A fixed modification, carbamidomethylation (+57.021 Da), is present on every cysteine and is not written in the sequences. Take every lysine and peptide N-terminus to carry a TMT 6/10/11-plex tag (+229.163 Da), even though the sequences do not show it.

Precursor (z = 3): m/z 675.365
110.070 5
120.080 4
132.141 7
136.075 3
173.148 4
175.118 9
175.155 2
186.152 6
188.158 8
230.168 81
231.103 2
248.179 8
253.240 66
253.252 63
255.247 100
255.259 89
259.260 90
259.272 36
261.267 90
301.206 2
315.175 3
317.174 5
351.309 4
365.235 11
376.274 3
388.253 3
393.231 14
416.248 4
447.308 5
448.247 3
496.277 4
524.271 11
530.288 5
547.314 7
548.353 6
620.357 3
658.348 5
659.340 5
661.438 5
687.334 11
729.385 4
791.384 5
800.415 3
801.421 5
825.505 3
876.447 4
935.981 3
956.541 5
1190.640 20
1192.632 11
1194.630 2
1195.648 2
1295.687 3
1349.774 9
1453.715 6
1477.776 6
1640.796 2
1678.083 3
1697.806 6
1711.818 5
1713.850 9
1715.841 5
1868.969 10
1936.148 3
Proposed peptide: WNQAFKDEVVSSR - highly likely
PTMs: only the fixed ones
Chemical formula: C85[13C]8H144N22[15N]2O26
Theoretical neutral mass: 2023.0893 Da
Share of listed intensity explained: 16%
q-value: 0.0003
Peaks accounted for:
- 230.168: tag ion
- 175.118: y1
- 547.314: y5
- 1477.776: b8
- 658.348: b3
- 659.340: y6-NH3
- 530.288: b2
- 791.384: y7
- 120.080: immonium F
- 729.385: b4
- 876.447: b5
- 416.248: b1
- 388.253: a1
- 448.247: y4

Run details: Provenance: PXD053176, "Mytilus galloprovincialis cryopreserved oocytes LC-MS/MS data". Organism of origin: Mytilus galloprovincialis. Sample conditions: material: oocytes; multiplexed conditions: seawater control, DMSO 1.5 M, ethylene glycol 1.5 M, each cryoprotectant with flash freezing or monitored slow freezing; fraction: 7. Cleavage enzyme: trypsin. Recorded on LTQ Orbitrap Elite.